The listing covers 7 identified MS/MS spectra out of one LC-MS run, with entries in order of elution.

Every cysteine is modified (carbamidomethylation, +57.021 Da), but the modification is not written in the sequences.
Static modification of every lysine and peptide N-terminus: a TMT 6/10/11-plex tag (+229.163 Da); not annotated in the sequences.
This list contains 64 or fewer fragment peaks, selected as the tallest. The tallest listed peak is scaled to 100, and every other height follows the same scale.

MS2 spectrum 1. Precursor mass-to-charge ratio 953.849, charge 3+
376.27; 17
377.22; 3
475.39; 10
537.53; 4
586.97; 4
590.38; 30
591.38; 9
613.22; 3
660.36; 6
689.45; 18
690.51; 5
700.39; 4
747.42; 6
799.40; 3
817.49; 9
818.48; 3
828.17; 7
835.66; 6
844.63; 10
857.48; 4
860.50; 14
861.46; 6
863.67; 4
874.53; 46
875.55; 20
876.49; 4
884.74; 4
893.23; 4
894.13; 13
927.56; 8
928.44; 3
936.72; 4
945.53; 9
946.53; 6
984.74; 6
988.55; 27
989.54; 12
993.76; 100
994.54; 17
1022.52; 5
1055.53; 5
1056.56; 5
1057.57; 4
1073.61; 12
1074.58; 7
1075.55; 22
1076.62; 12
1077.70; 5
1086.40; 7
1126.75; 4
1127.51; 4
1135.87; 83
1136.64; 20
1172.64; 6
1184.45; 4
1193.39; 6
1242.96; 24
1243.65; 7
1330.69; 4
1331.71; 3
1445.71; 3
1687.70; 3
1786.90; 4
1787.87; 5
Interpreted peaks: b17++ (993.76); b20++ (1135.87); y6+ (874.53); y3+ (590.38); b7+ (988.55); b22++ (1242.96); b8+ (1075.55); y6+ isotope (875.55); y4+ (689.45); y1+ (376.27); b6+ (860.50); b15++ (894.13); b7+ isotope (989.54); y8+ (1073.61); b8+ isotope (1076.62); y14++ or b14++ (844.63); y2+ (475.39); y5+ (817.49); y3+ isotope (591.38); y7+ (945.53); y8+ isotope (1074.58); b5+ (747.42); b4+ (660.36); b6+ isotope (861.46); y7+ isotope (946.53); y4+ isotope (690.51); b15+ isotope (1787.87); y8-NH3+ (1056.56); y8-H2O+ (1055.53); b11+ (1330.69); b15+ (1786.90); b20-H2O++ (1126.75); y15++ (893.23); y6-NH3+ (857.48); y8++ (537.53); y16++ (936.72); b11+ isotope (1331.71); y1+ isotope (377.22); y5+ isotope (818.48); b12+ (1445.71); y5-H2O+ (799.40)
Assignment: TTDLSIQSPSADLEVQAGQVDVK
How sure: secure

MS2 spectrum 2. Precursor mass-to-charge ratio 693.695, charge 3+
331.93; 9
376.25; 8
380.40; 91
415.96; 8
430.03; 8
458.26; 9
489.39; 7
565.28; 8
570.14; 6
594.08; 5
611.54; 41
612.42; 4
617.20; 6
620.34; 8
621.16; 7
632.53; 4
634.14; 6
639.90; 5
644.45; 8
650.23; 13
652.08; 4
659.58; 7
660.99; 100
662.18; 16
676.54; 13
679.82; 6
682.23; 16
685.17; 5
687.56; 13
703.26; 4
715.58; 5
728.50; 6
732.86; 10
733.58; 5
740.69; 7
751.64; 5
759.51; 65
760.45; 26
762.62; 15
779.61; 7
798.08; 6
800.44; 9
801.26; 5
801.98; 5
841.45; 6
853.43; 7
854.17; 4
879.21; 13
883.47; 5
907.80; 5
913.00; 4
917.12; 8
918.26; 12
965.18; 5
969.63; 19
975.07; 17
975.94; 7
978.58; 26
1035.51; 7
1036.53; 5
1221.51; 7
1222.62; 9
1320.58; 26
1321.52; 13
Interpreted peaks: b9++ (660.99); y7++ (380.40); y7+ (759.51); b8++ (611.54); y7+ isotope (760.45); b9+ (1320.58); b9+ isotope (1321.52); precursor-H2O+++ (687.56); y6++ (331.93); b2+ (458.26); y5+ (565.28); b8+ (1221.51); b7+ (1035.51); y8-NH3+ (841.45); b7+ isotope (1036.53)
Assignment: DLYPDSDWVPPPPPVR
How sure: probable

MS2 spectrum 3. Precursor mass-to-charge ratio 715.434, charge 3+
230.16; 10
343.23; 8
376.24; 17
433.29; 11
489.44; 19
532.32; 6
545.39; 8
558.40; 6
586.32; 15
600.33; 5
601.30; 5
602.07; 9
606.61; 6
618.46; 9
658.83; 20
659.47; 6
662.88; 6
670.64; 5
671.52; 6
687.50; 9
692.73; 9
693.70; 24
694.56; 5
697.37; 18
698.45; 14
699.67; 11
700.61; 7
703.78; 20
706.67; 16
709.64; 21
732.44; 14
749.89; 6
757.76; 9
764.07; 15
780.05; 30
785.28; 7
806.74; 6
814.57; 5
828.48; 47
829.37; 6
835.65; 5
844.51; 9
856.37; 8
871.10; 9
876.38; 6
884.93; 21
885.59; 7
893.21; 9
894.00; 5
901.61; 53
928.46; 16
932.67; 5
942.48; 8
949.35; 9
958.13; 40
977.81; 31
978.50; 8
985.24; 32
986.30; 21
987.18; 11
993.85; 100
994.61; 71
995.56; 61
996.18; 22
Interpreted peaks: y11++ (901.61); b5+ or b10++ (828.48); y9++ (780.05); precursor-H2O+++ (709.64); b11++ (884.93); y7++ (658.83); y2+ (489.44); y1+ (376.24); b3+ (586.32); b9++ (764.07); y4+ (732.44); y10++ (844.51); y3+ (618.46); y6++ (602.07); b1+ (343.23); b6+ (942.48); y5++ (545.39); a3+ (558.40); y10-H2O++ (835.65); y3-H2O+ (600.33)
Assignment: INEIENLKNELK
How sure: secure

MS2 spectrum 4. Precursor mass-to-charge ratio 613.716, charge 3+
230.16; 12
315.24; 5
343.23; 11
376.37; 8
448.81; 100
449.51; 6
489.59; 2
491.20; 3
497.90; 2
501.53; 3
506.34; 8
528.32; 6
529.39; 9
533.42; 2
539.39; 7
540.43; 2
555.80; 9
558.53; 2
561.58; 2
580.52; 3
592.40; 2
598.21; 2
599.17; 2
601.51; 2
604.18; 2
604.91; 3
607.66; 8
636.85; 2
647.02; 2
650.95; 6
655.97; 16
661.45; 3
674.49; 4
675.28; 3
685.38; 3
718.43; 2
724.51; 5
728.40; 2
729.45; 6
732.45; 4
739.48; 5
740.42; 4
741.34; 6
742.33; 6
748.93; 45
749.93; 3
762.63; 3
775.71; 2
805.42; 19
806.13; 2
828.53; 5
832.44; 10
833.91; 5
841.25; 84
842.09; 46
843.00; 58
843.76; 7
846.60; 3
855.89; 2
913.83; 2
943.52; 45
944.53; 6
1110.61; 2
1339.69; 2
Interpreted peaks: y3++ (448.81); y8++ (748.93); b6+ (943.52); y7++ (655.97); b1+ (343.23); y5++ (555.80); b2+ (529.39); y1+ (376.37); precursor-H2O+++ (607.66); y4++ (506.34); y2+ (539.39); b6+ isotope (944.53); b4+ (729.45); b7++ (650.95); b5+ (828.53); a1+ (315.24); b8++ (732.45); y7-H2O++ (647.02); y5+ (1110.61); y2+ isotope (540.43)
Assignment: LWSIVDKYK
How sure: secure

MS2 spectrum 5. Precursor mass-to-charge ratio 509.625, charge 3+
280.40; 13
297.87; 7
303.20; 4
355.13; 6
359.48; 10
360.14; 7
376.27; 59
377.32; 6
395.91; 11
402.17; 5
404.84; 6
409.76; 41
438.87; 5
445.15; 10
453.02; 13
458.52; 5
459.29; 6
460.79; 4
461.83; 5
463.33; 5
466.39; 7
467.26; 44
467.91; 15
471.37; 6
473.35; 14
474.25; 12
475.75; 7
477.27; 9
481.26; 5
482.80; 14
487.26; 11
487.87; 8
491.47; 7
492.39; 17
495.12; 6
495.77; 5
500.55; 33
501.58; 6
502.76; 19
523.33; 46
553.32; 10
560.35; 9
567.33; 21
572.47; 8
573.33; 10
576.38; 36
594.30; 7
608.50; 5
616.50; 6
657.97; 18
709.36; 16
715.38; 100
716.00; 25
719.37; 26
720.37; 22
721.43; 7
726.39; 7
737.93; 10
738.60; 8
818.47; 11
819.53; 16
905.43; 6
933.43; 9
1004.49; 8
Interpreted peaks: y1+ (376.27); y2+ (523.33); b6++ (467.26); b5++ (409.76); b8++ or y3-H2O+ (576.38); b4+ (719.37); b8-H2O++ (567.33); b7++ (502.76); y4+ (709.36); y5-H2O++ (395.91); b5+ (818.47); b6+ (933.43); b7+ (1004.49); y3+ (594.30); y4++ (355.13); y1+ isotope (377.32); y5++ (404.84); y6++ (461.83)
Assignment: DLFNVDAFK
How sure: secure

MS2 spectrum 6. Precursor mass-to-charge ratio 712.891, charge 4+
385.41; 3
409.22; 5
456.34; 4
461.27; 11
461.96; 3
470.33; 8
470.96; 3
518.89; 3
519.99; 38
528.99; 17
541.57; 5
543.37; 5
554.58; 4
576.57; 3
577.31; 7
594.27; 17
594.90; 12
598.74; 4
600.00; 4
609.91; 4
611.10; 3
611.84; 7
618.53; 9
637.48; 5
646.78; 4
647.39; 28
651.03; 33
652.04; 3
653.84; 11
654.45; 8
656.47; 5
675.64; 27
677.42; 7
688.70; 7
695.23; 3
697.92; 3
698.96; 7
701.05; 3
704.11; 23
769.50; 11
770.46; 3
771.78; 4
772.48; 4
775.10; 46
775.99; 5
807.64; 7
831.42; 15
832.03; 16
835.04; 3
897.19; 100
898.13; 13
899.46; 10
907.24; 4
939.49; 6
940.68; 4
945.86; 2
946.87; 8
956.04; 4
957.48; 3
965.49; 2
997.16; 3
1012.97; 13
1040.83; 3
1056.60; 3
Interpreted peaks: y17++ (897.19); y15++ (775.10); b10++ (651.03); b8++ (528.99); y16++ (831.42); y13++ (653.84); b5+ (769.50); y12++ (618.53); y18++ (946.87); b7-H2O+ (939.49); y3+ (409.22); b3+ (543.37); y5+ (637.48); b2+ (456.34); b7-H2O+ isotope (940.68); b7+ (957.48); b8+ (1056.60); b5+ isotope (770.46); y19++ (997.16); y9+ (965.49)
Assignment: LISPESTVMLLEAQAATGGIIDPHR
How sure: secure

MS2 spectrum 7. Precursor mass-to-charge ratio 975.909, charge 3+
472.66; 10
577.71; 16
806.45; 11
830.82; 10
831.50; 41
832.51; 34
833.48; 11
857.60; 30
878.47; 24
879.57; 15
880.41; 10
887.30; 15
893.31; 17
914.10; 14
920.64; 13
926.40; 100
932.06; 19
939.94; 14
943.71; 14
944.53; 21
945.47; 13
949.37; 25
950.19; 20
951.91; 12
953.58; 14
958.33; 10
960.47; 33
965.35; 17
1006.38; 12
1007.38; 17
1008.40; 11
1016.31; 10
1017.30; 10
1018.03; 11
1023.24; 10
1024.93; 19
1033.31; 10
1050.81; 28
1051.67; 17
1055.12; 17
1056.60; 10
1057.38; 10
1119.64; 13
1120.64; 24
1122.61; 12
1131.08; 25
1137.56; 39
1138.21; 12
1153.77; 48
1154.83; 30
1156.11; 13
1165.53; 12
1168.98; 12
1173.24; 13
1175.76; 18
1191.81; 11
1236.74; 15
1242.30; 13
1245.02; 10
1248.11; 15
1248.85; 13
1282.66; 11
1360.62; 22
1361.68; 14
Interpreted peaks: b14-H2O++ (926.40); y6+ (1153.77); y6+ isotope (1154.83); b6+ (878.47); y13++ (1024.93); b13++ (887.30); b6+ isotope (879.57); y4+ (943.71); y7-H2O+ (1248.85); b8+ (1122.61); b9+ (1282.66); y5+ (1056.60)
Assignment: VSVTFDPFCYLTLPLPLKK
How sure: probable

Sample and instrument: The sample was sourced from Homo sapiens. The sample: fraction: 18. Enzyme used for proteolysis: trypsin. Instrument = Orbitrap Fusion Lumos; fragmentation = CID. The fragment scans are low resolution (about ±0.5 m/z).